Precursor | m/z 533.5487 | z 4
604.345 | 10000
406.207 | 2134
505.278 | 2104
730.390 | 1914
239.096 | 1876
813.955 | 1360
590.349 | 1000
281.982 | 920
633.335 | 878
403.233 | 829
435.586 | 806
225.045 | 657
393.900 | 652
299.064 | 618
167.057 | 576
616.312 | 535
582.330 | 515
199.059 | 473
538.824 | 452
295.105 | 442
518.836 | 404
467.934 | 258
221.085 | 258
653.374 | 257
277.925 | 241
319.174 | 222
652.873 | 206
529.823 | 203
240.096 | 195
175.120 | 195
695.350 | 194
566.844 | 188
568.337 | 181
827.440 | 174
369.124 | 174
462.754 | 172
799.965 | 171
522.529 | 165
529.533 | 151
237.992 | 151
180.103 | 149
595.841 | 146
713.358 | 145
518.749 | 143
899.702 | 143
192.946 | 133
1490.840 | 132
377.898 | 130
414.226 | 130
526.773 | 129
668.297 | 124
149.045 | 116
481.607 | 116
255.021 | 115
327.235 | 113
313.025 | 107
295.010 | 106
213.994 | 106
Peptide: TKRPAPARPTMPPPQVSGSR (confidence 90%)
Mods: none
Taxon: Homo sapiens
Observed mass: 2130.166 Da
Order taken from the database: T1-T10, G18-S19
Ions assigned: y1 at 175.120; y3 at 319.174; b11+++ at 403.233; y4 at 406.207; y8++ at 414.226; b12+++ at 435.586; y9++ at 462.754; b13+++ at 467.934; y5 at 505.278; b10-H2O++ at 529.823; b10++ at 538.824; internal-PAPARP at 590.349; b11++ at 604.345; y6-NH3 at 616.312; y6 at 633.335; b12++ at 652.873; b12++ 13C at 653.374; y7-NH3 at 713.358; y7 at 730.390; b15++ at 813.955; y8 at 827.440

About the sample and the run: Source organism: Homo sapiens. Digestion enzyme: trypsin. Fragmentation technique: HCD.